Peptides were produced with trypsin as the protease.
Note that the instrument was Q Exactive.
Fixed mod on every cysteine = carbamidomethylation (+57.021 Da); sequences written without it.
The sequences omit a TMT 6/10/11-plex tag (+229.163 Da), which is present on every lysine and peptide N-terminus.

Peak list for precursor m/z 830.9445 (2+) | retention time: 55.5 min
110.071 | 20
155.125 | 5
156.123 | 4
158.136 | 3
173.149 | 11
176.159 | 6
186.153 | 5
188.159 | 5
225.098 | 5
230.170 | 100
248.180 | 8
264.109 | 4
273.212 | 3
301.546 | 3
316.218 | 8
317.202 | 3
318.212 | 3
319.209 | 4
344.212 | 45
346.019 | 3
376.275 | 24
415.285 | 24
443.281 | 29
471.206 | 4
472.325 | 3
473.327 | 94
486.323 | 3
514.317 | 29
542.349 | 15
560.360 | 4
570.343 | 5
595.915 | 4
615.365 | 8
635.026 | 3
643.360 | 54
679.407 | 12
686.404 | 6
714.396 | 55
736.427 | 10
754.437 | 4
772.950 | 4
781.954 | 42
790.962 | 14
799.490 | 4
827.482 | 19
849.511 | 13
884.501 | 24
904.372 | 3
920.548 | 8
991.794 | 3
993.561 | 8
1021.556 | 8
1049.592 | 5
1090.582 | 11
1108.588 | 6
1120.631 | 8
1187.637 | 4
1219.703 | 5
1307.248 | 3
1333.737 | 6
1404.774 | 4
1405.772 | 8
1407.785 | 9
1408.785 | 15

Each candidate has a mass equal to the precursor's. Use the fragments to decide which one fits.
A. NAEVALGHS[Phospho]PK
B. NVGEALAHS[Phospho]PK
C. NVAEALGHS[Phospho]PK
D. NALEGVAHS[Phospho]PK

Answer: C
Matched fragment ions of the b and y series: 8 for A, 6 for B, 10 for C and 6 for D.

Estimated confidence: 99%
Peak identities:
mz,ion
230.170,intact tag
473.327,y2
714.396,b5
643.360,b4
344.212,b1
781.954,parent-H3PO4++
514.317,b3
443.281,b2
376.275,y1
415.285,a2
884.501,b7
110.071,H immonium
827.482,b6
542.349,y3-H3PO4
849.511,y6-H3PO4
679.407,y4-H3PO4
1090.582,b9-H3PO4
736.427,y5-H3PO4
316.218,a1
1120.631,y9-H3PO4
1021.556,b8
993.561,a8
615.365,a4
920.548,y7-H3PO4
686.404,a5
1219.703,y10-H3PO4
1049.592,y8-H3PO4
799.490,a6
1187.637,b10-H3PO4
486.323,a3